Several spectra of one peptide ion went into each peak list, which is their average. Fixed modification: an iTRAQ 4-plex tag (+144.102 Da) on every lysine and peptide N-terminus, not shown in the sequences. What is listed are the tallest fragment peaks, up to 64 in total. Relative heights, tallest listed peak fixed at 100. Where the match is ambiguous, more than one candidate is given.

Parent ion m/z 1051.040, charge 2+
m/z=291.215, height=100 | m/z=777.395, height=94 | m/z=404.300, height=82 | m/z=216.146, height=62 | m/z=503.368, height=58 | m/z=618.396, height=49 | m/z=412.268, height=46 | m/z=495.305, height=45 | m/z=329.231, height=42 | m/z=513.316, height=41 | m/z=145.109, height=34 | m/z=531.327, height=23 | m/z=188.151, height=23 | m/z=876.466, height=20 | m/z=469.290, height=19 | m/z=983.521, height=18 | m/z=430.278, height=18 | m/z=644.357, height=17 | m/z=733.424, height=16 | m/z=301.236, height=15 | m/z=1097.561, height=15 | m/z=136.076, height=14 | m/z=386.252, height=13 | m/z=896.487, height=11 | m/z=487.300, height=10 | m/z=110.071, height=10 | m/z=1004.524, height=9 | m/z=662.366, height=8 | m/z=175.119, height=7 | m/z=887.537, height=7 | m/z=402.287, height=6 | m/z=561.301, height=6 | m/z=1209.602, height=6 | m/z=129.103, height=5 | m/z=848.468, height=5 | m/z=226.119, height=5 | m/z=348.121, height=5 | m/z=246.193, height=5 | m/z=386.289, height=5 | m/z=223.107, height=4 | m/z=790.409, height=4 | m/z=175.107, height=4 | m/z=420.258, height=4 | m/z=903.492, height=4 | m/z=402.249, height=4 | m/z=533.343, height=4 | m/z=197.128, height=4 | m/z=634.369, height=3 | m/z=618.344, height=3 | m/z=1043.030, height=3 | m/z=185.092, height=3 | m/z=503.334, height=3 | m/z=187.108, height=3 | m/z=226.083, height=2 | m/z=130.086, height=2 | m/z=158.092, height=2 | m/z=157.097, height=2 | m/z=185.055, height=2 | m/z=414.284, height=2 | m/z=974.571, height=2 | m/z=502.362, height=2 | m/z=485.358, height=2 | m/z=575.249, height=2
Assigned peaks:
291.22 y1+
404.30 y2+
503.37 y3+
618.40 y4+
733.42 y5+
896.49 y6+
983.52 y7+
1097.56 y8+
216.15 b1+
329.23 b2+
430.28 b3+
531.33 b4+
662.37 b5+
777.40 b6+
876.47 b7+
1004.52 b8+
386.29 y2-H2O+
485.36 y3-H2O+
412.27 b3-H2O+
513.32 b4-H2O+
644.36 b5-H2O+
188.15 a1+
301.24 a2+
402.29 a3+
503.33 a4+
634.37 a5+
848.47 a7+
348.12 int TMD
136.08 imm Y
145.11 intact tag
Peptide matches:
* AITTMDVQNSYDDVLK (confidence 99%)
Elemental formula: C85[13C]6H149N21[15N]2O31S; Calculated monoisotopic mass: 2100.0653 Da; Matched intensity: 81%; Bond coverage: 15 of 15; Residues the ladder does not order: none

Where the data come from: The sample derives from Plasmodium falciparum. Which fragmentation method? HCD.